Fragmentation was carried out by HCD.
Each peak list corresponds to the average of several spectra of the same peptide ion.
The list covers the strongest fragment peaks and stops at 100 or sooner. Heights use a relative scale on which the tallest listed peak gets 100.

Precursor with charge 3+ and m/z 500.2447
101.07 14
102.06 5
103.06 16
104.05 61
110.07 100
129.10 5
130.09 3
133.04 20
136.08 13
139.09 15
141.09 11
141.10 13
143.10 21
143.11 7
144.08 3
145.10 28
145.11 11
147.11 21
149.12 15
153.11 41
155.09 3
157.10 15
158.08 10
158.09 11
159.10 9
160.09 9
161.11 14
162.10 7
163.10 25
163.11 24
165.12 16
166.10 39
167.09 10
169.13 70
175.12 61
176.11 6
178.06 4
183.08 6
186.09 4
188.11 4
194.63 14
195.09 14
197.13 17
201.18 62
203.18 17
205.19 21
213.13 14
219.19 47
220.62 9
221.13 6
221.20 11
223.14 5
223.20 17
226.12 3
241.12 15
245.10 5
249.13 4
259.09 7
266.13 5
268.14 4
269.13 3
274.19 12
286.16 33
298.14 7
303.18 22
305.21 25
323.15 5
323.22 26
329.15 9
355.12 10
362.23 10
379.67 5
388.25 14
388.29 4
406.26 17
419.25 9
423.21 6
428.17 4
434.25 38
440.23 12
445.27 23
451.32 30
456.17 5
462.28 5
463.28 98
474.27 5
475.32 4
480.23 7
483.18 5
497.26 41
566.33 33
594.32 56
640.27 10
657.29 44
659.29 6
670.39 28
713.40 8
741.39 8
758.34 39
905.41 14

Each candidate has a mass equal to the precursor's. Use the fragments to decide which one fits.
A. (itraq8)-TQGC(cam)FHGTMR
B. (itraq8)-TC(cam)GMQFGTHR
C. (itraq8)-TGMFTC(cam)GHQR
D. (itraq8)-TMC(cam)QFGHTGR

Candidate C: (itraq8)-TGMFTC(cam)GHQR. Count the b and y ions that match: 2 for A, 2 for B, 14 for C and 3 for D.

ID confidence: high
Fragment assignments: y1 at 175.12; y2 at 303.18; y3 at 440.23; y3++ at 220.62; y4 at 497.26; y5 at 657.29; y5++ at 329.15; y6 at 758.34; y6++ at 379.67; y7 at 905.41; b1 at 406.26; b2 at 463.28; b3 at 594.32; b4 at 741.39; y1-NH3 at 158.09; y2-NH3 at 286.16; y3-NH3 at 423.21; y4-NH3 at 480.23; y5-NH3 at 640.27; b2-H2O at 445.27; a3 at 566.33; a4 at 713.40; internal GHQ at 323.15; internal C(cam)GH at 355.12; internal TC(cam)GH at 456.17; internal C(cam)GHQ at 483.18; imm(Q) at 101.07; imm(M) at 104.05; imm(H) at 110.07; imm(C(cam)) at 133.04; intact tag at 305.21; y3++ isotope at 221.13